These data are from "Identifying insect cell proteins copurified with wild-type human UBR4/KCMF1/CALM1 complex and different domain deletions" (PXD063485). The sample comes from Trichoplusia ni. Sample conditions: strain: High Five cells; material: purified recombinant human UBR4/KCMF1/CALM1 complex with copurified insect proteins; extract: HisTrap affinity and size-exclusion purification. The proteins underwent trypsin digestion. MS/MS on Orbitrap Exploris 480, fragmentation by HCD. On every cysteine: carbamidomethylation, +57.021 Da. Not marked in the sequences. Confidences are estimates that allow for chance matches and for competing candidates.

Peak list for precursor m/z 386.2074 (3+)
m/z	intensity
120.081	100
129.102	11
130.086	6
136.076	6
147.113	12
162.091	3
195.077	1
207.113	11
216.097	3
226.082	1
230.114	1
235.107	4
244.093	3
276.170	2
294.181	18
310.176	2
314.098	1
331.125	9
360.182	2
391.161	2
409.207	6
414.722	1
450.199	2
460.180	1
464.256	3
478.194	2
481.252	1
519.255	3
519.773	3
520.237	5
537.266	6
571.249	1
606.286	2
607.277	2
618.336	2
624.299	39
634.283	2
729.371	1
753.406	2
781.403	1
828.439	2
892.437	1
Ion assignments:
147.113: y1
310.176: y2
828.439: y6
414.722: y6 2+
464.256: y7 2+
230.114: b2
129.102: y1-H2O
130.086: y1-NH3
519.773: y8-NH3 2+
729.371: b6-NH3
120.081: imm. F
136.076: imm. Y
Interpretation: TQVNRFTYK
Reliability: highly likely
Modified residues: none; Calculated mass: 1155.6037 Da; Explained intensity: 51%; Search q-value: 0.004; Taxon: Trichoplusia ni; Observed mass: 1155.600 Da; Stretches of unproven order: T1-Q2, N4-T7